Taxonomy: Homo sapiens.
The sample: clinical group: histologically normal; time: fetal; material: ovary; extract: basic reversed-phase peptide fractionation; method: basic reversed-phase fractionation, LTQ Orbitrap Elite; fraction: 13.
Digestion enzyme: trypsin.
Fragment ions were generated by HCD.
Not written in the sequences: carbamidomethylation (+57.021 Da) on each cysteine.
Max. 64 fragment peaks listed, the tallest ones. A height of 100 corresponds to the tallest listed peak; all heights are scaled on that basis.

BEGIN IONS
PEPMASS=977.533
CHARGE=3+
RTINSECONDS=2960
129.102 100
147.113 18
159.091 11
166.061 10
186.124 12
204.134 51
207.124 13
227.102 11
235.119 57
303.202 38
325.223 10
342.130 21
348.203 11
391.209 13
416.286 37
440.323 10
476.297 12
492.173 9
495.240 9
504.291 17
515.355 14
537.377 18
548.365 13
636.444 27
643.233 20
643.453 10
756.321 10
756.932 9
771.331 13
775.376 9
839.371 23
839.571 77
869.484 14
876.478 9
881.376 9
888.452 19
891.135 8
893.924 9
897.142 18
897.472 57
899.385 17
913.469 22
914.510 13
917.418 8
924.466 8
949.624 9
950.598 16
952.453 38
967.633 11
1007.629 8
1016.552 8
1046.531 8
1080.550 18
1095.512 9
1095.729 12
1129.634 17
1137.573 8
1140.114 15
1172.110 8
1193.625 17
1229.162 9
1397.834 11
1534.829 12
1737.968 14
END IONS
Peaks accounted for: y1 +K 147.113; y2 +G 204.134; y3 +V 303.202; y4 +L 416.286; y5 +V 515.355; y6 +K 643.453; y8 +PV 839.571; y9 +Q 967.633; y10 +K 1095.729; y10²⁺ 548.365; y15 1737.968; y15²⁺ 869.484; y23³⁺ 897.142; b4 476.297; b9 1080.550; b10 +L 1193.625; y1-H2O 129.102; y2-H2O 186.124; y9-NH3 950.598; b9-CH4SO 1016.552; b10-CH4SO 1129.634; internal PVK 325.223; internal PED 342.130; internal PHL 348.203; internal VKVL 440.323; internal M[+15.9949]SQE 492.173; internal PHLM[+15.9949] 495.240; internal PVKVL 537.377; internal PVKVLV 636.444; internal PEDWD 643.233; internal PEDWDK 771.331; imm W 159.091; y23³⁺ iso1 897.472
Top candidate: IKPHLM[+15.9949]SQELPEDWDKQPVKVLVGK
Probability: 0.99
PTMs: oxidation on M6; Molecular formula: C133H216N34O38S; Theoretical neutral mass: 2929.5736 Da; Matched intensity: 63%; Bonds covered: 13 of 24; Species: Homo sapiens